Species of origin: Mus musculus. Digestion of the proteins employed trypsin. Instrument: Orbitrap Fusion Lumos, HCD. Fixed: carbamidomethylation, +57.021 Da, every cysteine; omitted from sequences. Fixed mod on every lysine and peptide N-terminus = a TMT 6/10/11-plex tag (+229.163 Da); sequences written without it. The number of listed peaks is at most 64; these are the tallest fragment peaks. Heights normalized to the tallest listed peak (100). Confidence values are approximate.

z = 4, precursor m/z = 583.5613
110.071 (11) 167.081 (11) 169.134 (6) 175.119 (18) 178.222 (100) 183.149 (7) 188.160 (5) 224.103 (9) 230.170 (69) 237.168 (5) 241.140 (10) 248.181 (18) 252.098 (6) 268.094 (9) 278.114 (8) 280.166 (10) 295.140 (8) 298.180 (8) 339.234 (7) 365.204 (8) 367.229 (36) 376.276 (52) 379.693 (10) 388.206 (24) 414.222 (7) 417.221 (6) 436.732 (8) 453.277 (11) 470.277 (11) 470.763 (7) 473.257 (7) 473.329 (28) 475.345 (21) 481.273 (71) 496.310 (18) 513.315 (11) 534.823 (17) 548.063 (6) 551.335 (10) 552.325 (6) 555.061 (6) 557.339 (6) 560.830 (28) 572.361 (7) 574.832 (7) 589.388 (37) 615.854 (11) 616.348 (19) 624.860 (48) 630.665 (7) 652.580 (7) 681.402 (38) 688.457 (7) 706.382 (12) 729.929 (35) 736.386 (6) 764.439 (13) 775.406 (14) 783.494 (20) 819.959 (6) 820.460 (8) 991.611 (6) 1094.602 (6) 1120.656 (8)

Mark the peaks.
y1+ at 175.12 | y7+ at 991.61 | y7++ at 496.31 | y8+ at 1120.66 | y8++ at 560.83 | y9++ at 624.86 | y10++ at 681.40 | y11++ at 729.93 | b1+ at 367.23 | b2+ at 481.27 | b2++ at 241.14 | b4+ at 706.38 | y9-H2O++ at 615.85 | y9-NH3++ at 616.35 | y12-H3PO4++ at 764.44 | b5-H3PO4+ at 775.41 | b5-H3PO4++ at 388.21 | b6-H3PO4++ at 436.73 | a1+ at 339.23 | a2+ at 453.28 | imm(H) at 110.07 | cleaved tag at 230.17

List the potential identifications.
1) HNPQS(ph)PLQESSATLKR (confident)

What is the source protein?
Protein deacetylase HDAC6 (Hdac6, Q9Z2V5), residues 17 to 32.

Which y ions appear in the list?
y1, y7, y8, y9, y10 and y11.